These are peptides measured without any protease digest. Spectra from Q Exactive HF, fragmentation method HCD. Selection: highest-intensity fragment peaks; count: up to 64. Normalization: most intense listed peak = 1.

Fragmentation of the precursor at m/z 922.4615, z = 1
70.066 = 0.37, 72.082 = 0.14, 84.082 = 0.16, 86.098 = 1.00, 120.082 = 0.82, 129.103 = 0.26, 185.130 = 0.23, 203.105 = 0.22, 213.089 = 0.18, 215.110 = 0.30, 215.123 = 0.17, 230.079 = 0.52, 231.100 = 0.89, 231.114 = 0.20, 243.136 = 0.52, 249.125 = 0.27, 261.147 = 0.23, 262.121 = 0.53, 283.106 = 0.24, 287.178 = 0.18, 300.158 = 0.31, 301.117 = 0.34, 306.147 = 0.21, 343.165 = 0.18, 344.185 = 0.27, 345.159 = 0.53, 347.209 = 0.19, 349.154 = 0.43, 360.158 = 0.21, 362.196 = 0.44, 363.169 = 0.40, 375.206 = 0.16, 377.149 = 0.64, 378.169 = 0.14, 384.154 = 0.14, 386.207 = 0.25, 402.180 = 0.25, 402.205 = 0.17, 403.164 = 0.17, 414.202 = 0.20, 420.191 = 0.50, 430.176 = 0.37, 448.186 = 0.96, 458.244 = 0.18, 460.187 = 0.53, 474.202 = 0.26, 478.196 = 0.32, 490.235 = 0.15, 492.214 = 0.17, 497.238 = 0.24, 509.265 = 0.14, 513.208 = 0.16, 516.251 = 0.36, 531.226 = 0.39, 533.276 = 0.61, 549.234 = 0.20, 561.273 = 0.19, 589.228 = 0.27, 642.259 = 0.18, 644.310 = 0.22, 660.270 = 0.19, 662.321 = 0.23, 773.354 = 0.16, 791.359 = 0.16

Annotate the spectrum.
86.10	Imm-L/I
120.08	Imm-F
377.15	int(DGGF)
533.28	a6
262.12	int(GGF)
230.08	int(DGG)
243.14	y2-H2O
362.20	y3
363.17	int(GGFT)
301.12	int(ADGG)
300.16	b3
344.19	y3-H2O
386.21	a5
261.15	y2
185.13	b2
662.32	b7
644.31	b7-H2O
360.16	int(FTE-H2O)
306.15	int(GFT)
414.20	b5
561.27	b6
773.35	b8-H2O
791.36	b8
509.27	y4
378.17	int(FTE)

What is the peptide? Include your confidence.
1. IADGGFTEL (99%)

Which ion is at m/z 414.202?
Ion b5 is the peak at m/z 414.202: the first 5 residues (IADGG), charge 1+.

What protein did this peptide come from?
Chromodomain-helicase-DNA-binding protein 5 (CHD5, Q8TDI0), residues 1707 to 1715; the same sequence is also encoded elsewhere (other genes: 2).